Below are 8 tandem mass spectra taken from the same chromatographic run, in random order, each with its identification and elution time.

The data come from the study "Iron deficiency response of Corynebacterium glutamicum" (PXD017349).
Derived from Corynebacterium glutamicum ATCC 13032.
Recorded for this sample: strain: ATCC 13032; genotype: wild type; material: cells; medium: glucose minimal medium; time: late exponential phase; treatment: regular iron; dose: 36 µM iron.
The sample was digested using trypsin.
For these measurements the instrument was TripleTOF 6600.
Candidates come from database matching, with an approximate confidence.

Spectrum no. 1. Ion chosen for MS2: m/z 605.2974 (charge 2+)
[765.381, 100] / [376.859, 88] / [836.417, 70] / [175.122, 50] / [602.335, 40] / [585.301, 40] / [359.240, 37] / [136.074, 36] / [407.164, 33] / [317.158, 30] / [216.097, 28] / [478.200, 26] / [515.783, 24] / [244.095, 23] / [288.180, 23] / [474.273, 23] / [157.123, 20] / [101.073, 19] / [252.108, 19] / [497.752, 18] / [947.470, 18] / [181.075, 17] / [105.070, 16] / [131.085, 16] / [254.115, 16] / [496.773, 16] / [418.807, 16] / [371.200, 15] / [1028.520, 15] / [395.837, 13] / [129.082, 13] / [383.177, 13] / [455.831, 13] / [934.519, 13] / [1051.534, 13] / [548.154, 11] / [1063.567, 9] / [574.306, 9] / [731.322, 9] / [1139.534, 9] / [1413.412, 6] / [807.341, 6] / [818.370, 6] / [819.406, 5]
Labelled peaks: 131.085 [a2], 136.074 [Y immonium], 175.122 [y1], 359.240 [y3], 474.273 [y4], 478.200 [int(AYQD)], 585.301 [y5-17], 602.335 [y5], 765.381 [y6], 819.406 [y7-17], 836.417 [y7], 947.470 [y8-17], 1051.534 [y9]
Sequences that fit:
1) ASSQAYQDAIR (prob. 99%)
Elution time: 23.0 minutes

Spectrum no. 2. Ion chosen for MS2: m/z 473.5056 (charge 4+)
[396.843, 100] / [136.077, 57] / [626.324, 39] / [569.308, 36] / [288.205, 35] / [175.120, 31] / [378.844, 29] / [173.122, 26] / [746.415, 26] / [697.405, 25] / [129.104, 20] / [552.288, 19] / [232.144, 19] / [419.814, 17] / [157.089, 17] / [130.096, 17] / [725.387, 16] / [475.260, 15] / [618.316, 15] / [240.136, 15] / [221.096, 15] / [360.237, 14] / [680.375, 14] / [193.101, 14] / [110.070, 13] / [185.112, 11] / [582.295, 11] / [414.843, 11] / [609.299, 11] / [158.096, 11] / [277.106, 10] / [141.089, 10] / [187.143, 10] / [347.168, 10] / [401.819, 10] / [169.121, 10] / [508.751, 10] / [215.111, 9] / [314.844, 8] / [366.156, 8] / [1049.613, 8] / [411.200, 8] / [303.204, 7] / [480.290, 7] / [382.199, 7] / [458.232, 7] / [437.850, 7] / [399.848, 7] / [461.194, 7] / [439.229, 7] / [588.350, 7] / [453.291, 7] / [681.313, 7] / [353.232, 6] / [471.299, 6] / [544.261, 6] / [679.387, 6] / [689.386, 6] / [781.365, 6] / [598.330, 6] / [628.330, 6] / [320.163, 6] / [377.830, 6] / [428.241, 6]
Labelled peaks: 136.077 [Y immonium], 353.232 [b3], 360.237 [y3], 458.232 [y4-17], 475.260 [y4], 552.288 [b5-17], 569.308 [b5], 582.295 [b17^3], 588.350 [y5], 598.330 [a6], 609.299 [b6-17], 626.324 [b6], 689.386 [y6], 725.387 [b7], 746.415 [y7]
Sequences that fit:
1) RPVTDGVVTGYGTIDGRK (prob. 99%)
Elution time: 36.1 minutes

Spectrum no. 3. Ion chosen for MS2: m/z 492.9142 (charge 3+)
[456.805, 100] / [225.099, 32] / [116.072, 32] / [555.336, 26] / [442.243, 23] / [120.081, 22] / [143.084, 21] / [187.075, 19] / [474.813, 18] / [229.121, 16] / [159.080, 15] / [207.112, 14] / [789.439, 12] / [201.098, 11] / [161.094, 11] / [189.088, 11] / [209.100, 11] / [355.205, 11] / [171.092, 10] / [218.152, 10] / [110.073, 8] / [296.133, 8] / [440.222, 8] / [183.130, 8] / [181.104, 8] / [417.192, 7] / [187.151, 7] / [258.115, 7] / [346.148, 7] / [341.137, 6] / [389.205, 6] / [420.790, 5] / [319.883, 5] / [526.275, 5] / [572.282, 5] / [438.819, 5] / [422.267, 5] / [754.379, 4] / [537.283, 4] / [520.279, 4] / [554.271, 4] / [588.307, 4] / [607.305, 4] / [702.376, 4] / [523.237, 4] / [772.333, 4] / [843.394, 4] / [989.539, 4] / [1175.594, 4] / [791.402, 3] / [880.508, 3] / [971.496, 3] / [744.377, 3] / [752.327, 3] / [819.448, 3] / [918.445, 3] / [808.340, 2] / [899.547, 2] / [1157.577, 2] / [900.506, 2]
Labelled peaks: 110.073 [H immonium], 120.081 [F immonium], 161.094 [a2], 189.088 [b2], 218.152 [y2], 355.205 [y3], 389.205 [a4], 417.192 [b4], 442.243 [y4], 555.336 [y5], 789.439 [y7], 971.496 [y9-18], 1157.577 [y11-18], 1175.594 [y11]
Sequences that fit:
1) STLDAAESFLSHAK (prob. 99%)
Elution time: 68.1 minutes

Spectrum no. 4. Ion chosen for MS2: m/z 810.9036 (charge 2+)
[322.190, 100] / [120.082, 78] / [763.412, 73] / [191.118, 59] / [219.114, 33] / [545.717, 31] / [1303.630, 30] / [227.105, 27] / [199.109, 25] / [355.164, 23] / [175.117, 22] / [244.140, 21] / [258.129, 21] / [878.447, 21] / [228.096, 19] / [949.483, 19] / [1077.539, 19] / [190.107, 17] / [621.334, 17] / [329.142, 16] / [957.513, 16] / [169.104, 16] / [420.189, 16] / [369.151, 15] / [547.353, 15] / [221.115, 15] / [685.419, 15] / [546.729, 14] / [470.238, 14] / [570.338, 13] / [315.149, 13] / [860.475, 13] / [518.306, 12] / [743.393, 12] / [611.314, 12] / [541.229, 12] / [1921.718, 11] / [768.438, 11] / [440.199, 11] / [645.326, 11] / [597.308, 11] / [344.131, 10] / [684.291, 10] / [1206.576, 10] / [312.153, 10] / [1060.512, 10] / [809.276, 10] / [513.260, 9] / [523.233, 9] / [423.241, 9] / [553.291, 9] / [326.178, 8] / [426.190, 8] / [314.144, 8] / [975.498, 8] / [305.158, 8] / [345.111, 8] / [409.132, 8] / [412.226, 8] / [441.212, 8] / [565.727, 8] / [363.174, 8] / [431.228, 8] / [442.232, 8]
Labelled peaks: 120.082 [F immonium], 175.117 [y1], 191.118 [a2], 199.109 [int(PE-28)], 219.114 [b2], 227.105 [int(PE)], 305.158 [y2-17], 322.190 [y2], 355.164 [int(PEQ)], 420.189 [y3-17], 541.229 [int(PEQAD)], 621.334 [y5], 763.412 [y7], 878.447 [y8], 949.483 [y9], 1060.512 [y10-17], 1077.539 [y10], 1206.576 [y11], 1303.630 [y12]
Sequences that fit:
1) AFVPEQADAALADFR (prob. 99%)
Elution time: 74.5 minutes

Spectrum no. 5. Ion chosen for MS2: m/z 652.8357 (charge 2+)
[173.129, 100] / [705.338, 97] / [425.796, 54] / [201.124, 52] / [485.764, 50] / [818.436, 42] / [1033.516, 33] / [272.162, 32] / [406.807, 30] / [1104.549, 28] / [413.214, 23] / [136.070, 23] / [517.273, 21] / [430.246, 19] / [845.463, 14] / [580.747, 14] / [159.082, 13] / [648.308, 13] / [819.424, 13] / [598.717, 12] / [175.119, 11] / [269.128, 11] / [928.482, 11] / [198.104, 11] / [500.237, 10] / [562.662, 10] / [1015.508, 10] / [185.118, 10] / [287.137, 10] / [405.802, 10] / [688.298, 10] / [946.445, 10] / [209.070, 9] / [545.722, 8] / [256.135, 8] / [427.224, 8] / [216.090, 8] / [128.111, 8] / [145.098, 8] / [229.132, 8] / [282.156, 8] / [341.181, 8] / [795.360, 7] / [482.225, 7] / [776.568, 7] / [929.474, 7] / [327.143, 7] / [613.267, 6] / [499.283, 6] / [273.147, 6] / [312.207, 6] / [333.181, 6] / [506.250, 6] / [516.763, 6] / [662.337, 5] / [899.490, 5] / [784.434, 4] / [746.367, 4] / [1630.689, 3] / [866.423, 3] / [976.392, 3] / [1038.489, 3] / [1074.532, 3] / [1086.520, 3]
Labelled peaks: 173.129 [a2], 175.119 [y1], 201.124 [b2], 229.132 [y2-17], 272.162 [b3], 287.137 [int(ASQ)], 341.181 [b4-18], 413.214 [y4-17], 430.246 [y4], 517.273 [y5], 648.308 [y6], 705.338 [y7], 928.482 [y9-18], 1015.508 [y10-18], 1033.516 [y10], 1104.549 [y11]
Sequences that fit:
1) SIASQIGMSPSAR (prob. 99%)
Elution time: 41.3 minutes

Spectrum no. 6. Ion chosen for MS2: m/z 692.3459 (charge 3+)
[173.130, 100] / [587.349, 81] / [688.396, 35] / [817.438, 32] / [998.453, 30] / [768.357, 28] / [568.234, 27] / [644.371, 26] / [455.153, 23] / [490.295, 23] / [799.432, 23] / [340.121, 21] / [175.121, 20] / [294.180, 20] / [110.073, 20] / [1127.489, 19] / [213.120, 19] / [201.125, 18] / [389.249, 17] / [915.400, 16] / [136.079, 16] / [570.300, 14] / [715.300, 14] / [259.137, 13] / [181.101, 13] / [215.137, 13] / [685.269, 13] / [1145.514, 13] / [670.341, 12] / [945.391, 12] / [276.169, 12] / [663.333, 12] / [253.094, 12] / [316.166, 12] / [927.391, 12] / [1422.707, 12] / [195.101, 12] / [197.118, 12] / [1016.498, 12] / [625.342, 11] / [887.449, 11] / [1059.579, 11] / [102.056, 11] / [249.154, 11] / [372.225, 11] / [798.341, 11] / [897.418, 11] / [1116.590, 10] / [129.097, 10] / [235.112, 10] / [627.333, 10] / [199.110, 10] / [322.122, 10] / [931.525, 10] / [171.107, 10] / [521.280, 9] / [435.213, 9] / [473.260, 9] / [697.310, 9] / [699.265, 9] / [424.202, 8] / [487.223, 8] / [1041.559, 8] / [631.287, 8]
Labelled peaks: 102.056 [E immonium], 110.073 [H immonium], 173.130 [a2], 175.121 [y1], 199.110 [int(TP)], 201.125 [b2], 253.094 [int(HD)], 259.137 [y2-17], 276.169 [y2], 294.180 [y5^2], 372.225 [y3-17], 389.249 [y3], 455.153 [int(DSHD)], 490.295 [y4], 521.280 [y9-18^2], 587.349 [y5], 688.396 [y6], 768.357 [b7], 799.432 [y7-18], 817.438 [y7], 897.418 [b8-18], 998.453 [b9-18], 1041.559 [y9-18], 1059.579 [y9], 1127.489 [b10-18], 1145.514 [b10], 1422.707 [y12]
Sequences that fit:
1) TVLDSHDFTEIETPTLTR (prob. 99%)
Elution time: 68.7 minutes

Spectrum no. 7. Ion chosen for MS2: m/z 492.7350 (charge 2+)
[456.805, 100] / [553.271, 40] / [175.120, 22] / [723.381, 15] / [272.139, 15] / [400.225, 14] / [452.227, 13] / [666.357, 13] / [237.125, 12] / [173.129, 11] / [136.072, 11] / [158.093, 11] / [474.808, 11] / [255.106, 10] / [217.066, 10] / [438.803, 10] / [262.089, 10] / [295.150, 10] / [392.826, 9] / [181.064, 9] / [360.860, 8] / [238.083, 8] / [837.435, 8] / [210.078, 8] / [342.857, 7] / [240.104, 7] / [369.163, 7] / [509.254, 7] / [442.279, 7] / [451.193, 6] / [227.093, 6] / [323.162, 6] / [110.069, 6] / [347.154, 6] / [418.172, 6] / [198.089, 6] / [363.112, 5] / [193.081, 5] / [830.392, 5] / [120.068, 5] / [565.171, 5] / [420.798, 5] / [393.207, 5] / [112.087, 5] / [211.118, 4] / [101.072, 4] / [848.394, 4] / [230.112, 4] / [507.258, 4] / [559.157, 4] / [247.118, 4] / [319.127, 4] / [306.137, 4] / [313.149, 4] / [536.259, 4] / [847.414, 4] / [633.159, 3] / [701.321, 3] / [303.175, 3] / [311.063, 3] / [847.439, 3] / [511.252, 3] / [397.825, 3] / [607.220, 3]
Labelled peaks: 112.087 [R-17 immonium], 158.093 [y1-17], 175.120 [y1], 198.089 [b2-64], 262.089 [b2], 272.139 [y2-17], 452.227 [y3], 553.271 [y4], 666.357 [y5], 723.381 [y6], 837.435 [y7]
Sequences that fit:
1) M[Oxidation]NGITYNR (prob. 90%)
Elution time: 15.6 minutes

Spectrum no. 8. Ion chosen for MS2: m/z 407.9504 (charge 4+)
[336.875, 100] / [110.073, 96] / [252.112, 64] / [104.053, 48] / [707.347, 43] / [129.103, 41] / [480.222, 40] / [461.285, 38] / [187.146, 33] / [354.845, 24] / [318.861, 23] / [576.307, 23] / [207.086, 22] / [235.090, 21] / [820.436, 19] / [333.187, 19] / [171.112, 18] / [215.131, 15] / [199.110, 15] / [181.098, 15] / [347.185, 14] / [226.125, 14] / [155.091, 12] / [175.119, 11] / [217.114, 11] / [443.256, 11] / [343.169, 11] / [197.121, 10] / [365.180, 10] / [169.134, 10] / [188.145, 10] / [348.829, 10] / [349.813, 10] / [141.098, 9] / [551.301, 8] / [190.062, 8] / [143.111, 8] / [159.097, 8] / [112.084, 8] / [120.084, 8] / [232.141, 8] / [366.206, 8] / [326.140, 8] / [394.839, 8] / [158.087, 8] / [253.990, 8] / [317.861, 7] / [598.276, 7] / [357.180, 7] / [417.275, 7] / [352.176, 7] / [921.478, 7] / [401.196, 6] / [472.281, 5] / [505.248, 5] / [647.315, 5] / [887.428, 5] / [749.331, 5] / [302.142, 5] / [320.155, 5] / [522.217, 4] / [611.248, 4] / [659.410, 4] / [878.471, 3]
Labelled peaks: 104.053 [M immonium], 110.073 [H immonium], 175.119 [y1], 232.141 [y2], 252.112 [b2], 333.187 [y3], 347.185 [b3-18], 461.285 [y4], 480.222 [b4], 576.307 [y5], 611.248 [b5], 707.347 [y6], 820.436 [y7], 921.478 [y8]
Sequences that fit:
1) HNLDMPTIMDKTGR (prob. 99%)
Elution time: 43.5 minutes